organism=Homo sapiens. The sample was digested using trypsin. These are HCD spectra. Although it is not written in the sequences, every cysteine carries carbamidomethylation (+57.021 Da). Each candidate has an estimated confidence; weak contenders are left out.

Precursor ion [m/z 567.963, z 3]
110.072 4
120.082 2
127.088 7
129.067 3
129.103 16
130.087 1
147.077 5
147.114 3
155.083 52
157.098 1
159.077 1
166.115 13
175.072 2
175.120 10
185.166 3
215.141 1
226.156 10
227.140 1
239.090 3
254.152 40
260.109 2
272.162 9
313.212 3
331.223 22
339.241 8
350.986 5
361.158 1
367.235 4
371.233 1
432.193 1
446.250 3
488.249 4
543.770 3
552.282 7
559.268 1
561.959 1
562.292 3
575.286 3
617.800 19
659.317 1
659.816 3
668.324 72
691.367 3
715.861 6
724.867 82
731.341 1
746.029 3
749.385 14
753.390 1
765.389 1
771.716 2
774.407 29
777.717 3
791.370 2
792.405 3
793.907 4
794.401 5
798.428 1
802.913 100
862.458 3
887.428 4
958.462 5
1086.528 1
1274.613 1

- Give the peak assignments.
  175.120 is y1, 331.223 is y2, 166.115 is y2++, 446.250 is y3, 791.370 is y6, 488.249 is y8++, 552.282 is y9++, 617.800 is y10++, 668.324 is y11++, 724.867 is y12++, 774.407 is y13++, 802.913 is y14++, 155.083 is b2, 254.152 is b3, 367.235 is b4, 798.428 is b8, 313.212 is y2-H2O, 887.428 is y7-NH3, 958.462 is y8-NH3, 1086.528 is y9-NH3, 543.770 is y9-NH3++, 659.317 is y11-H2O++, 659.816 is y11-NH3++, 715.861 is y12-H2O++, 765.389 is y13-H2O++, 793.907 is y14-H2O++, 794.401 is y14-NH3++, 127.088 is a2, 226.156 is a3, 339.241 is a4, 561.959 is parent-H2O+++, 562.292 is parent-NH3+++, 129.103 is GV-CO internal, 157.098 is GV internal, 215.141 is IT internal, 260.109 is MQ internal, 272.162 is ALS internal, 361.158 is TMQ internal, 371.233 is GVIT internal, 432.193 is TMQA internal

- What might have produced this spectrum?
  PGVITMQALSEEDRR (prob. 0.99)